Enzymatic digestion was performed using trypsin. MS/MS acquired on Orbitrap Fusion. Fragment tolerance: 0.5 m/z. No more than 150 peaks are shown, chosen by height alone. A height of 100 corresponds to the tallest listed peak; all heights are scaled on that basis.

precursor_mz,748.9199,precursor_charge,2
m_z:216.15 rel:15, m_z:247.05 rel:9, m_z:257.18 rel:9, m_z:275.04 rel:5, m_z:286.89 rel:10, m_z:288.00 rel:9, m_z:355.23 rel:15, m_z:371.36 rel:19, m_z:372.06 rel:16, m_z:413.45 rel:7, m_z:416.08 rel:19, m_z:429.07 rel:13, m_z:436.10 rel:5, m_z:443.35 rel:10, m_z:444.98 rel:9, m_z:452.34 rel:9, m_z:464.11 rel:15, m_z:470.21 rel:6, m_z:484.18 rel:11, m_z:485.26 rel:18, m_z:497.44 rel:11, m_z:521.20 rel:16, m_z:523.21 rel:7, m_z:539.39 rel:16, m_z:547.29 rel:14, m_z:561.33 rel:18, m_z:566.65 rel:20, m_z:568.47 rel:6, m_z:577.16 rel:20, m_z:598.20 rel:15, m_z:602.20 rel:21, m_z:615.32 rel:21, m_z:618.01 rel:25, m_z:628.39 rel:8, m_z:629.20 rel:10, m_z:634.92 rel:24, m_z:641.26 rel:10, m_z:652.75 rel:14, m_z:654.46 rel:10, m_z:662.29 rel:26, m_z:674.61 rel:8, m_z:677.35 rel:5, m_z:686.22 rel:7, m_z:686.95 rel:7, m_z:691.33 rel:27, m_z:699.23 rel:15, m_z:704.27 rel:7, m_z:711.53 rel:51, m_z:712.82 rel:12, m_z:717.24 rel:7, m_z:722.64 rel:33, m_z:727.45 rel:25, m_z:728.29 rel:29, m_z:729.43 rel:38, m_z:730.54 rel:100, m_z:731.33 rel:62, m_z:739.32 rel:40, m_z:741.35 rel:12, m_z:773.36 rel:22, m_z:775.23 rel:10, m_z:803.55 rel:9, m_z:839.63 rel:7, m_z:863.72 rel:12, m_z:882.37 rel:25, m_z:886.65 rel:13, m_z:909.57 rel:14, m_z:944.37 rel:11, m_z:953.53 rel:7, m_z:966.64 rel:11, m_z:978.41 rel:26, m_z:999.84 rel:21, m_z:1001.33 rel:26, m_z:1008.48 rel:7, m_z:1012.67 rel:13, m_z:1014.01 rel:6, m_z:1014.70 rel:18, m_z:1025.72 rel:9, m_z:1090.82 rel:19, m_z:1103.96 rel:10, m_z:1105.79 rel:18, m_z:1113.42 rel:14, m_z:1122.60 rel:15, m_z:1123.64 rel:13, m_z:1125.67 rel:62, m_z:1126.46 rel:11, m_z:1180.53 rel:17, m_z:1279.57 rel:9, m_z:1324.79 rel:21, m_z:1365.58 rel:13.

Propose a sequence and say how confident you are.
TADSPSVQIILPQK
Reliability: confident

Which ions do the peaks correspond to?
257.18 → y2-18
275.04 → y2
355.23 → y3-17
372.06 → y3
470.21 → y8^2
485.26 → y4
711.53 → y6
839.63 → y7
882.37 → b9-17
1008.48 → y9-17
1012.67 → b10
1025.72 → y9
1122.60 → y10
1123.64 → y10+i
1125.67 → b11
1324.79 → y12